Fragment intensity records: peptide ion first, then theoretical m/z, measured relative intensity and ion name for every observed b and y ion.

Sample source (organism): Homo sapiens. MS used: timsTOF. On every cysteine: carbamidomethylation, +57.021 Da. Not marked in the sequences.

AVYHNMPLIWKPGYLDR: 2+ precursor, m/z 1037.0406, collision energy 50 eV
334.176/741 [b3] 471.235/926 [b4] 585.278/605 [b5]
716.318/938 [b6] 720.367/802 [y6] 813.371/1000 [b7]
1034.542/741 [y8] 1039.539/123 [b9] 1353.714/679 [b11]
1357.763/766 [y11]

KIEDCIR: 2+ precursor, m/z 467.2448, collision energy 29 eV
242.186/216 [b2] 448.234/290 [y3] 486.256/27 [b4]
563.261/433 [y4] 646.286/174 [b5] 692.303/561 [y5]
759.371/171 [b6] 805.387/1000 [y6]

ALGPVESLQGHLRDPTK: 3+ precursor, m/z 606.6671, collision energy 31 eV
345.213/500 [y3] 526.286/1000 [y9²⁺] 545.288/562 [b11²⁺]
616.341/500 [y5] 626.344/370 [y11²⁺] 690.865/609 [y12²⁺]
740.399/431 [y13²⁺] 788.926/568 [y14²⁺] 817.436/582 [y15²⁺]
873.979/740 [y16²⁺] 1051.564/137 [y9]

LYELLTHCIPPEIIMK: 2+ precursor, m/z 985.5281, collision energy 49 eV
278.153/667 [y2] 406.197/1000 [b3] 504.321/639 [y4]
632.365/444 [b5] 827.470/593 [y7] 870.472/593 [b7]
1030.503/241 [b8] 1100.584/194 [y9] 1143.587/315 [b9]
1237.643/343 [y10]

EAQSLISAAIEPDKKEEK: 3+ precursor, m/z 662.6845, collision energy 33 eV
276.155/449 [y2] 405.198/333 [y3] 416.178/687 [b4]
437.237/490 [y7²⁺] 529.262/258 [b5] 533.293/455 [y4]
593.819/682 [y10²⁺] 629.338/1000 [y11²⁺] 661.388/318 [y5]
672.854/626 [y12²⁺] 729.378/359 [b7] 729.396/485 [y13²⁺]
776.415/247 [y6] 785.938/439 [y14²⁺] 791.428/288 [b15²⁺]
800.415/157 [b8] 829.454/672 [y15²⁺] 873.468/692 [y7]
893.483/389 [y16²⁺] 929.002/419 [y17²⁺] 1002.510/151 [y8]
1115.594/217 [y9] 1186.631/172 [y10] 1344.701/45 [y12]

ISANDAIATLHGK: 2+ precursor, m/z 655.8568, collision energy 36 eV
341.193/505 [y3] 386.203/388 [b4] 454.277/602 [y4]
555.325/1000 [y5] 572.267/417 [b6] 626.362/622 [y6]
739.446/622 [y7] 810.483/980 [y8] 857.436/350 [b9]
925.510/612 [y9] 1039.553/223 [y10] 1107.579/708 [b11]
1110.590/417 [y11] 1197.622/505 [y12]

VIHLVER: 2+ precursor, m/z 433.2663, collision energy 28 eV
175.119/450 [y1] 304.162/263 [y2] 350.219/450 [b3]
403.230/345 [y3] 463.303/398 [b4] 516.314/1000 [y4]
653.373/562 [y5] 766.457/544 [y6]

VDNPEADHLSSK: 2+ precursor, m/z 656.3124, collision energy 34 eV
215.103/1000 [b2] 329.146/762 [b3] 426.198/346 [b4]
686.347/505 [y6] 741.305/614 [b7] 878.364/119 [b8]
886.427/426 [y8] 983.479/832 [y9] 1212.549/416 [y11]

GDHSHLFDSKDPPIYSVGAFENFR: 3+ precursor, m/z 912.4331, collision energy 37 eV
534.206/779 [b5] 565.273/702 [y4] 647.290/481 [b6]
668.799/885 [b12²⁺] 748.880/923 [y13²⁺] 773.868/548 [b14²⁺]
783.378/375 [y6] 794.358/702 [b7] 806.394/1000 [y14²⁺]
840.400/500 [y7] 855.400/289 [b15²⁺] 909.385/558 [b8]
913.957/240 [y16²⁺] 939.468/836 [y8] 1026.500/212 [y9]
1170.076/490 [y20²⁺] 1189.564/346 [y10] 1239.539/240 [b11]
1399.700/433 [y12]